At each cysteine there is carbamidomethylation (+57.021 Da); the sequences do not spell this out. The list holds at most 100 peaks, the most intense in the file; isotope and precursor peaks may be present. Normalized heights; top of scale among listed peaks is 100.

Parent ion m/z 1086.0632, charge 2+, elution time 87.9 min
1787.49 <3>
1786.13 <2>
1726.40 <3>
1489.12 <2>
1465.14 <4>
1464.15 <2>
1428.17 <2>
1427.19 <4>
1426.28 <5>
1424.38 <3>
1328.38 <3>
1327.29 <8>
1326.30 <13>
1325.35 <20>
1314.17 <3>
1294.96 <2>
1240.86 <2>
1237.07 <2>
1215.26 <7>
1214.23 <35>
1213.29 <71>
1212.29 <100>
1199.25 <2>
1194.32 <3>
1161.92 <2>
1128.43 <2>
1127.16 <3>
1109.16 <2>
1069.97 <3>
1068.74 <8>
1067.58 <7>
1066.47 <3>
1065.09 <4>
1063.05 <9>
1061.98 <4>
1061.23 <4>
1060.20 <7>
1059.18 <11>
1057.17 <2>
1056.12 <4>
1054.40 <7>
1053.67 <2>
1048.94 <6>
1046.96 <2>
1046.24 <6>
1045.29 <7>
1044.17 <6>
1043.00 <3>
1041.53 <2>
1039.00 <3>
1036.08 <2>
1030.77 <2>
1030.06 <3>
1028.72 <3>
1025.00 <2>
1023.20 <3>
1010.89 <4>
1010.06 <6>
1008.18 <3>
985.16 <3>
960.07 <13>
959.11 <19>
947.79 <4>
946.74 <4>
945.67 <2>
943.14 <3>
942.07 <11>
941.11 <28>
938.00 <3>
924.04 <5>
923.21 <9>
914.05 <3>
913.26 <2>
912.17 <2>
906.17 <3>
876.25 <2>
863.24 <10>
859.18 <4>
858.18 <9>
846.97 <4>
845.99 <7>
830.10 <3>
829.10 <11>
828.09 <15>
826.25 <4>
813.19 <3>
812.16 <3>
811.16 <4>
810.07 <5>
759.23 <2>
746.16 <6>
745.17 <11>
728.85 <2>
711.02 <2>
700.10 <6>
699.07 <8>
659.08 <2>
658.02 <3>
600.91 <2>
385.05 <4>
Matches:
1. ESIDSSQVIPAWLSCLPIR | 99%
Mods: only the fixed ones | Molecular formula: C96H155N25O30S | Calculated mass: 2170.1092 Da | Precursor mass error: +1.2 ppm | Residues whose order the peaks leave open: E1-Q7, C15-L16, P17-R19
Peak assignments:
* 385.05 = y3
* 600.91 = b6-H2O
* 658.02 = y5
* 728.85 = b7-H2O
* 745.17 = y6
* 746.16 = y6 M+1
* 828.09 = b8-H2O
* 845.99 = b8
* 846.97 = b8 M+1
* 858.18 = y7
* 859.18 = y7 M+1
* 941.11 = b9-H2O
* 942.07 = b9-H2O M+1
* 959.11 = b9
* 960.07 = b9 M+1
* 1044.17 = y8
* 1056.12 = b10
* 1057.17 = b10 M+1
* 1109.16 = b11-H2O
* 1127.16 = b11
* 1194.32 = y10-H2O
* 1212.29 = y10
* 1213.29 = y10 M+1
* 1325.35 = y11
* 1326.30 = y11 M+1
* 1424.38 = y12
* 1426.28 = b13
* 1427.19 = b13 M+1

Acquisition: The protease here was trypsin. Frag. method: CID. MS2 resolution: low (0.5 m/z tolerance).